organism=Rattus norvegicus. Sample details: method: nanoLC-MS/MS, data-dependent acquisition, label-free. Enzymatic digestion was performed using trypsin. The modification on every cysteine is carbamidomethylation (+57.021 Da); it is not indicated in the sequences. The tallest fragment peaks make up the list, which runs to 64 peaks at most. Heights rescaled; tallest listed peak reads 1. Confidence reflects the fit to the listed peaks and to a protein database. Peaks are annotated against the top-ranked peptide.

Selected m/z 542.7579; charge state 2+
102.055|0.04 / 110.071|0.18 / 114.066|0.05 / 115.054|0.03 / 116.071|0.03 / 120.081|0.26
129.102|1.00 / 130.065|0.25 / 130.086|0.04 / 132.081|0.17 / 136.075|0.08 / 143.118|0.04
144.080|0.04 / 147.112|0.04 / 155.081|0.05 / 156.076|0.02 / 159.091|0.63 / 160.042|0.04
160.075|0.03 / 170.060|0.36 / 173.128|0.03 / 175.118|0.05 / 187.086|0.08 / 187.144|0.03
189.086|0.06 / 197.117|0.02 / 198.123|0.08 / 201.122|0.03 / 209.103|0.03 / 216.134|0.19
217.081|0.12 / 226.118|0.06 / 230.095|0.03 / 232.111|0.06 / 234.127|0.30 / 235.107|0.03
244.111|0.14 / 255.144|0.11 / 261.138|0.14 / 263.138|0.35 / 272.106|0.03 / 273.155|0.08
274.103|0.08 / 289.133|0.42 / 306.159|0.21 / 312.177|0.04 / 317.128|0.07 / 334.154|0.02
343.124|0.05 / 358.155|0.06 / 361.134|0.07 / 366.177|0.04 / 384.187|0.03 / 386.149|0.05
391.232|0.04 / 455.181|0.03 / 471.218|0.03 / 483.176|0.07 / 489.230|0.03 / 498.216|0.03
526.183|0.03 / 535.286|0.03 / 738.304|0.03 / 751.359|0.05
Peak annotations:
m/z 102.055: imm(E)
m/z 120.081: imm(F)
m/z 159.091: imm(W)
m/z 255.144: GSK-H2O internal
m/z 263.138: y2
m/z 273.155: GSK internal
m/z 274.103: SEG internal
m/z 306.159: a2
m/z 334.154: b2
m/z 361.134: SEGS internal
m/z 391.232: y3
m/z 535.286: y5
m/z 751.359: y7
Peptide: WFSEGSKPF [0.50]; else something unlisted [0.50]